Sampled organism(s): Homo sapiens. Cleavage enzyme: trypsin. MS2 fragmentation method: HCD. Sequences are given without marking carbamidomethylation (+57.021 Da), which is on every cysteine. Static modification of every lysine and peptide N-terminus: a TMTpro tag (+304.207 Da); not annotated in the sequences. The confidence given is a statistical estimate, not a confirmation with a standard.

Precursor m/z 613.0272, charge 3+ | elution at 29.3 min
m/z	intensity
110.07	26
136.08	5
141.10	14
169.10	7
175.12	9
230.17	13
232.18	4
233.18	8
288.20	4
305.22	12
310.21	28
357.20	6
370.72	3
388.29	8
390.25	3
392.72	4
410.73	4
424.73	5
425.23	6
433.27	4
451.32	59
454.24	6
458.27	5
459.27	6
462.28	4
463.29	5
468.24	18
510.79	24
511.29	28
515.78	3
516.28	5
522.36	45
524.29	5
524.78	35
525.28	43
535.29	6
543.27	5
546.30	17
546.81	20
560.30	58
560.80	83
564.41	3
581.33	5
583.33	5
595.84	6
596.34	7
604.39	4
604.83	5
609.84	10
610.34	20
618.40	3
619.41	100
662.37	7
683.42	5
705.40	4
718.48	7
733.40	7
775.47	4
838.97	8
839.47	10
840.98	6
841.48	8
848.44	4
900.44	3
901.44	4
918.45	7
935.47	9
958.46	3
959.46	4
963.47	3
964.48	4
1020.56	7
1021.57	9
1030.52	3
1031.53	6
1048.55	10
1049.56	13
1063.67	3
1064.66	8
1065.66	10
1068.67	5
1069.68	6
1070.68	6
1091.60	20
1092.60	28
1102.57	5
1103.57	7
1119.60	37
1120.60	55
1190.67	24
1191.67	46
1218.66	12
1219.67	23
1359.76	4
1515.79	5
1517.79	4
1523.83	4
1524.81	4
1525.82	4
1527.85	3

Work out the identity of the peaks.
305.22	intact tag
310.21	y3 2+
424.73	b4 2+
451.32	y1
468.24	b5 2+
515.78	b6-H2O 2+
522.36	y2
524.78	b6 2+
525.28	b6 2+ isotope
560.30	b7 2+
609.84	b8 2+
619.41	y3
718.48	y4
848.44	b4
918.45	b5-NH3
935.47	b5
1020.56	a6
1031.53	b6-NH3
1048.55	b6
1049.56	b6 isotope
1091.60	a7
1092.60	a7 isotope
1102.57	b7-NH3
1119.60	b7
1190.67	a8
1218.66	b8

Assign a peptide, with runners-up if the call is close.
1. REEESLAVPAK | 99%

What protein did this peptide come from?
Uncharacterized protein C19orf47 (C19orf47, Q8N9M1), residues 189 to 199.